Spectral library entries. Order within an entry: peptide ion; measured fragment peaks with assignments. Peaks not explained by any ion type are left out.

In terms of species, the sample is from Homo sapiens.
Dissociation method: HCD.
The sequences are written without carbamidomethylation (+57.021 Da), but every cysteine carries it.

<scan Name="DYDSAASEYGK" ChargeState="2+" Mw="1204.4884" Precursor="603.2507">
<mz_array>84.081 129.103 136.076 147.112 204.134 251.102 279.097 367.197 394.125 496.238 583.273 654.309 725.349 812.374 909.391 927.404</mz_array>
<intensity_array>38 68 162 55 107 999 185 156 72 47 122 150 89 171 51 269</intensity_array>
<ion>"imm(K-NH3)" "y1-H2O" "imm(Y)" "y1" "y2" "a2" "b2" "y3" "b3" "y4" "y5" "y6" "y7" "y8" "y9-H2O" "y9"</ion>
</scan>
Confidence: very high

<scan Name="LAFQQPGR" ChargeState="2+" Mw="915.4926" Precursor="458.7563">
<mz_array>120.082 157.135 175.120 185.130 191.119 219.114 276.136 293.161 312.167 329.195 358.182 366.696 404.193 439.244 440.230 568.288 585.314 732.383 803.419</mz_array>
<intensity_array>651 420 155 363 66 58 299 64 84 706 103 171 66 118 126 189 625 999 508</intensity_array>
<ion>"imm(F)" "a2" "y1" "b2" "internal-AF-CO" "internal-AF" "internal-FQ" "y5^2+" "y3-NH3" "y3" "y6-NH3^2+" "y6^2+" "internal-FQQ" "y4-H2O" "y4-NH3" "y5-NH3" "y5" "y6" "y7"</ion>
</scan>
Confidence: very high

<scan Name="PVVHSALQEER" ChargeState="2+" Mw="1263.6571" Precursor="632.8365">
<mz_array>110.072 169.134 175.119 197.129 209.140 237.135 296.197 304.162 405.261 433.256 476.236 485.242 525.770 534.775 561.262 584.309 623.835 674.344 745.386 832.416 969.475 1068.544</mz_array>
<intensity_array>374 547 200 799 90 254 215 188 84 106 216 621 128 300 111 81 118 140 257 999 853 347</intensity_array>
<ion>"imm(H)" "a2" "y1" "b2" "internal-VH-CO" "internal-VH" "b3" "y2" "a4" "b4" "y8-H2O^2+" "y8^2+" "y9-H2O^2+" "y9^2+" "y4" "y10^2+" "precursor-H2O^2+" "y5" "y6" "y7" "y8" "y9"</ion>
</scan>
Confidence: very high

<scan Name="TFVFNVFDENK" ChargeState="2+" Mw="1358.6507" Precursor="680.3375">
<mz_array>120.081 129.103 147.113 219.150 221.129 247.146 249.124 261.157 348.193 361.186 505.228 556.281 592.281 609.308 629.811 652.296 691.342 751.363 848.389 865.408 1012.477 1111.546</mz_array>
<intensity_array>164 36 42 55 903 31 999 64 378 32 109 52 56 43 42 427 106 183 35 465 829 799</intensity_array>
<ion>"imm(F)" "y1-H2O" "y1" "internal-FV-CO" "a2" "internal-FV" "b2" "y2" "b3" "internal-VFN" "y4" "y9^2+" "b5-NH3" "b5" "y10^2+" "y5" "b6-NH3" "y6" "y7-NH3" "y7" "y8" "y9"</ion>
</scan>
Confidence: very high